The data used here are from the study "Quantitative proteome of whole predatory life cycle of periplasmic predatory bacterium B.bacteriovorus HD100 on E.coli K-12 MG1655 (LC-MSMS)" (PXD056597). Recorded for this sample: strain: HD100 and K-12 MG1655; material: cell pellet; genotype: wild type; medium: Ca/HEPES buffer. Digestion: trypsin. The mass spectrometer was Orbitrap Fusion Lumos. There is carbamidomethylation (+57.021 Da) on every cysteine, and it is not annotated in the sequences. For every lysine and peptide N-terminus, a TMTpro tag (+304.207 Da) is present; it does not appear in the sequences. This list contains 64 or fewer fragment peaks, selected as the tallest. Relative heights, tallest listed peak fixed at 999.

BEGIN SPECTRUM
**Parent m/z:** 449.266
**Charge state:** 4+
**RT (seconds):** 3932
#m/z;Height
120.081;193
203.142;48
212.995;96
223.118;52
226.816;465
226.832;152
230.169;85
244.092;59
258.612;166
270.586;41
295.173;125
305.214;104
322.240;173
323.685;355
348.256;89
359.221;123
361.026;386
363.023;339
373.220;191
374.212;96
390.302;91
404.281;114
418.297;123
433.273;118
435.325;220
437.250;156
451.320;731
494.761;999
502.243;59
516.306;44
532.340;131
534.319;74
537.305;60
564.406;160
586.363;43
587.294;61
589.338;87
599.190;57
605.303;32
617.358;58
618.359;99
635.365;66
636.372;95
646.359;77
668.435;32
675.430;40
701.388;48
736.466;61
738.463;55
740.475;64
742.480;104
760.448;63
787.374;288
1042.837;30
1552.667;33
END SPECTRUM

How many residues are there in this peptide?
Its length is 10 residues.

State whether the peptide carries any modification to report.
Negative.

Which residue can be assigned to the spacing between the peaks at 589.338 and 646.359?
The match is glycine (G): gap 57.021, residue mass 57.021.

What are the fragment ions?
451.320  y1 +K
564.406  y2 +I
589.338  b2 +FH
295.173  b2^2+
646.359  b3 +G
323.685  b3^2+
373.220  b4^2+ +V
437.250  b5^2+ +Q
494.761  b6^2+ +D
675.430  y3-H2O
516.306  y6-H2O^2+
618.359  a3
244.092  internal QD
120.081  immonium F
305.214  tag ion

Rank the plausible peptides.
FHGVQDIEIK, 0.99

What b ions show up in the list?
b2, b3, b4, b5 and b6.

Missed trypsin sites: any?
No missed cleavages.